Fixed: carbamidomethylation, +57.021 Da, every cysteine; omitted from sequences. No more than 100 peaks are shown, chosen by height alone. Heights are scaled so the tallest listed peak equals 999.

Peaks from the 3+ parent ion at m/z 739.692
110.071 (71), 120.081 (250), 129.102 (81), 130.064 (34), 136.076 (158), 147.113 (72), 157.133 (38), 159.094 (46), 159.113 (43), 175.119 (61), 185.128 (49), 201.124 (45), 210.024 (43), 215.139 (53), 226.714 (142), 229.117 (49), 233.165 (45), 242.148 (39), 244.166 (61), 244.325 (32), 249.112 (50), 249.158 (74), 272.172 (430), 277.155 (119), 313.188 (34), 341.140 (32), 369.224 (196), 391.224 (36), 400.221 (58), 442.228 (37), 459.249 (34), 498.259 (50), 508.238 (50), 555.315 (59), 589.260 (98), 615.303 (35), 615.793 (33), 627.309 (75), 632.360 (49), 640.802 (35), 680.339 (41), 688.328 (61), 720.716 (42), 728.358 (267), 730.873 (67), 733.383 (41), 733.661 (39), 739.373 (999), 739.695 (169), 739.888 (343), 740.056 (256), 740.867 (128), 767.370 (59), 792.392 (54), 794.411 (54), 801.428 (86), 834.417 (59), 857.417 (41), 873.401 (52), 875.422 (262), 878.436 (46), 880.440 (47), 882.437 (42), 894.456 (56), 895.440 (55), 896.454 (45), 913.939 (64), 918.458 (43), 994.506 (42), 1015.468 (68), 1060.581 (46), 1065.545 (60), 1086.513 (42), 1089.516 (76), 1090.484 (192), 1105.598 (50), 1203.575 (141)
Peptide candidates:
  ALQSGQCAGAALDVFTEEPPR [0.99]
Modifications: only the fixed ones | Theoretical neutral mass: 2216.0532 Da | Explained intensity: 30% | Bonds covered: 13 of 20 | Source protein: D-3-phosphoglycerate dehydrogenase (PHGDH, O43175) | Taxon: Homo sapiens | Neutral mass: 2216.054 Da | Order taken from the database: A1-L2, G5-G9, D13-V14
Assignments:
  175.119 y1
  272.172 y2
  369.224 y3
  498.259 y4
  627.309 y5
  728.358 y6
  875.422 y7
  1089.516 y9
  185.128 b2
  313.188 b3
  400.221 b4
  873.401 b9
  1015.468 b11
  857.417 y7-H2O
  157.133 a2
  739.695 prec 3+
  120.081 imm. F

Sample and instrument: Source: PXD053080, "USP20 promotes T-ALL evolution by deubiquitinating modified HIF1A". The sample was obtained from Homo sapiens. Experimental condition: material: cell lysate immunoprecipitate; genotype: USP20-Flag overexpression; treatment: control IgG pull-down. The protein sample was treated with trypsin for digestion. Measurements were performed with Orbitrap Exploris 480 as the instrument. Fragment peaks have been charge-reduced to 1+ wherever their charge could be determined.